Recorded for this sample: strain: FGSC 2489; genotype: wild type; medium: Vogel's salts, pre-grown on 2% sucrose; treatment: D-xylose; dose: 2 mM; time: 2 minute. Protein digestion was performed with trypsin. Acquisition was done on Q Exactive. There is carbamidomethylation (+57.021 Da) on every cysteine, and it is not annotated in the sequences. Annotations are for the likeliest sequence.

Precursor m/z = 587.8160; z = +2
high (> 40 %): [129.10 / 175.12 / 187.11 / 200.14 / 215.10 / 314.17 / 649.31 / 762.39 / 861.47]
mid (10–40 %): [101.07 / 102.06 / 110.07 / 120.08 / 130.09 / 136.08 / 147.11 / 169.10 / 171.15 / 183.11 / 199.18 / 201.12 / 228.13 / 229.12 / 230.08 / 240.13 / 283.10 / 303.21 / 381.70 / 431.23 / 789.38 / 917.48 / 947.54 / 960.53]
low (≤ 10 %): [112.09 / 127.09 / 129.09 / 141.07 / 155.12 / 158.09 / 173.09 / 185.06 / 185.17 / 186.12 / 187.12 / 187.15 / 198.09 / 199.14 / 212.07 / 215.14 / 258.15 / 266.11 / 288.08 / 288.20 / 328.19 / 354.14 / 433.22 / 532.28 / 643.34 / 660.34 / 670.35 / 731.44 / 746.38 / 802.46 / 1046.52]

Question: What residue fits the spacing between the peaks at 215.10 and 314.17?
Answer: The two peaks differ by 99.07; this matches valine (V), residue mass 99.07.

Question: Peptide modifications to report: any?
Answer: None to report.

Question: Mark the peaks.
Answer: {"175.12": "y1", "303.21": "y2", "649.31": "y5", "762.39": "y6", "381.70": "y6^2+", "861.47": "y7", "431.23": "y7^2+", "960.53": "y8", "215.10": "b2", "314.17": "b3", "158.09": "y1-NH3", "187.11": "a2", "171.15": "internal VV-CO", "199.14": "internal VV", "240.13": "internal EK-H2O", "258.15": "internal EK", "102.06": "Imm-E", "112.09": "Imm-R-NH3"}

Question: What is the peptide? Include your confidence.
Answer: DVVVLGCEKR, firm

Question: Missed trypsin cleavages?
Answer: missed=1; after K9.

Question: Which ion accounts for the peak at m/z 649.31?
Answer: m/z 649.31 is due to y5, that is, the last 5 residues (GCEKR), charge 1+.

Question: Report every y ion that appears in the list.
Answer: y1, y2, y5, y6, y7 and y8.

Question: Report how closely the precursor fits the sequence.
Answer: Computed m/z 587.8161, giving -0.1 ppm error.